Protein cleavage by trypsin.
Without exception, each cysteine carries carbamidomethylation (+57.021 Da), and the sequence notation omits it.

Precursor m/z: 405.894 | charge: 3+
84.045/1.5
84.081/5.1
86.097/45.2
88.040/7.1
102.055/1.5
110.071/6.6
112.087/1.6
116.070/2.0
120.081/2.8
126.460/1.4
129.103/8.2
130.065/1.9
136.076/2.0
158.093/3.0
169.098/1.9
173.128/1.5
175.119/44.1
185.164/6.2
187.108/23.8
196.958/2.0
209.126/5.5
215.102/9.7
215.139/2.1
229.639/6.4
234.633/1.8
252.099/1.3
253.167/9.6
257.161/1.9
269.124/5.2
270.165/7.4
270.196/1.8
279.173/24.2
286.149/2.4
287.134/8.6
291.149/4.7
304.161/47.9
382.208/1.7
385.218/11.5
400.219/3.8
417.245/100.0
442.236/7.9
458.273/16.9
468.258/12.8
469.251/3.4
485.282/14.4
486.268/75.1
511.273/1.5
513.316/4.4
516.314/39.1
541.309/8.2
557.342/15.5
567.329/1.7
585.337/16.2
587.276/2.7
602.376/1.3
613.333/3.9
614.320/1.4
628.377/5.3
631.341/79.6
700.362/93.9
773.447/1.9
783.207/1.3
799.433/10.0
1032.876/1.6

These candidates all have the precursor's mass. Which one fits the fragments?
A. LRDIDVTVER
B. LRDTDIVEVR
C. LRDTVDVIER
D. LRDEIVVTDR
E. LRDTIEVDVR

LRDTVDVIER, choice C. A count of matched b and y ions gives 5 for A, 4 for B, 13 for C, 3 for D and 4 for E.

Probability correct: 99%
Identified fragments:
E-H2O immonium	84.045
L/I immonium	86.097
D immonium	88.040
E immonium	102.055
R-NH3 immonium	112.087
y1-NH3	158.093
y1	175.119
int(VD-CO)	187.108
y3++	209.126
int(VD)	215.102
b4-H2O++	234.633
b2-NH3	253.167
b2	270.196
y2-H2O	286.149
y2-NH3	287.134
y2	304.161
b3	385.218
b7++	400.219
y3	417.245
a4	458.273
b4-H2O	468.258
b4	486.268
y4	516.314
a5	557.342
b5-H2O	567.329
b5	585.337
y5-H2O	613.333
y5-NH3	614.320
y5	631.341
b6	700.362
b7	799.433